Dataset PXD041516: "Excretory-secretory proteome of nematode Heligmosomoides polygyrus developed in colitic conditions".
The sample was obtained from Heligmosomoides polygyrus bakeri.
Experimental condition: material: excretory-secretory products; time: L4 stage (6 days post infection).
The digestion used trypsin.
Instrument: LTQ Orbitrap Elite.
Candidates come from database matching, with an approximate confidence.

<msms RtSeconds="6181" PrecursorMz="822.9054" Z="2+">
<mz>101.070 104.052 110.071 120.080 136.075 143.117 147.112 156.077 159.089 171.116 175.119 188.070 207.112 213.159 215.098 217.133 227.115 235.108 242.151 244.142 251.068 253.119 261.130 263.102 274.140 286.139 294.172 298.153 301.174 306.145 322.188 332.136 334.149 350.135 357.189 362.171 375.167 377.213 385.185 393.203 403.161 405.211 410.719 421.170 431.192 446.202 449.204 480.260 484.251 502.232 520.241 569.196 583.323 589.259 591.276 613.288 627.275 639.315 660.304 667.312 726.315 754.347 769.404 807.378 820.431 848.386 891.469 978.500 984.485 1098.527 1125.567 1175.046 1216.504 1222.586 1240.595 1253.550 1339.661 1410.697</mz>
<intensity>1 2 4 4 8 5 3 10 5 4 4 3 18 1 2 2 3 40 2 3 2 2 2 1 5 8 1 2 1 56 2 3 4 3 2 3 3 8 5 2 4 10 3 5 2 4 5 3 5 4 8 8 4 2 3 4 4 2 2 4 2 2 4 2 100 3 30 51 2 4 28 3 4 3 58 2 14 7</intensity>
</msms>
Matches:
* AYAVDFSAPATASAFR [0.99]
Modifications: none; Monoisotopic mass: 1643.7944 Da; Precursor mass error: +1.1 ppm; Explained intensity: 75%; Bonds covered: 10 of 15; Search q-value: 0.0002; Source protein: Lysozyme-2 (lys-2, G3C8W2); Protein positions: 29-44; Order taken from the database: A1-Y2, P9-A12, S13-A14
What each peak is: 175.119 y1, 322.188 y2, 480.260 y4, 820.431 y8, 410.719 y8^2+, 891.469 y9, 978.500 y10, 1125.567 y11, 1240.595 y12, 1339.661 y13, 1410.697 y14, 235.108 b2, 306.145 b3, 405.211 b4, 520.241 b5, 667.312 b6, 754.347 b7, 1222.586 y12-H2O, 502.232 b5-H2O, 207.112 a2, 639.315 a6, 263.102 DF internal, 286.139 AVD internal, 350.135 DFS internal, 362.171 VDF internal, 421.170 DFSA internal, 449.204 YAVD internal, 120.080 Imm-F, 136.075 Imm-Y